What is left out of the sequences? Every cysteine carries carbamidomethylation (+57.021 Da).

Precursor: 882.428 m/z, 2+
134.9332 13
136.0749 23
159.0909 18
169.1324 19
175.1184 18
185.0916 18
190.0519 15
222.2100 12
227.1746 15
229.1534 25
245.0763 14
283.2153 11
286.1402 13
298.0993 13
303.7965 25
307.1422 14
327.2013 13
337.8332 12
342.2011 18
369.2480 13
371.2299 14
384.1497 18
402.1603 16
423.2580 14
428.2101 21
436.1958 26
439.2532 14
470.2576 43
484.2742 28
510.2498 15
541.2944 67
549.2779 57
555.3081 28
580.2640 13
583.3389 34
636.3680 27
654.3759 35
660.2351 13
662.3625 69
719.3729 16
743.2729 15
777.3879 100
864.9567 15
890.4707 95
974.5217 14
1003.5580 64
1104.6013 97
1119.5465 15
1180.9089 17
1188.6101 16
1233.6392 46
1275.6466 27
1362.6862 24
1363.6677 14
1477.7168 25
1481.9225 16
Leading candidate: GAGTDEETLIDILCTR
Confidence: almost certain, 99%
Formula: C72H122N20O29S | Matched intensity: 48% | Bond coverage: 11 of 15 | Protein: Annexin (LOC116308481, A0A6P8JAL5) | Position in protein: 314-329 | Observed mass: 1762.841 Da | Residues the ladder does not order: G1-T4, C14-T15
Interpreted peaks:
777.3879  y6
1104.6013  y9
890.4707  y7
662.3625  y5
1003.5580  y8
549.2779  y4
1233.6392  y10
436.1958  y3
1477.7168  y12
1362.6862  y11
175.1184  y1
342.2011  int(LID)
384.1497  b5-H2O
402.1603  b5
743.2729  b8-H2O
227.1746  int(LI)
245.0763  int(DE)

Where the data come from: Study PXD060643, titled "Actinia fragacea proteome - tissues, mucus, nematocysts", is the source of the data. Derived from Actinia fragacea. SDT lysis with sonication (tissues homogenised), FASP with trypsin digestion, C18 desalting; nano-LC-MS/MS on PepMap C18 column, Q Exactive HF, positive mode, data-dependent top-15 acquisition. Sample conditions: extract: SDT buffer protein extract, trypsin digest. Enzyme used for proteolysis: trypsin. What were the spectra measured on? Q Exactive HF.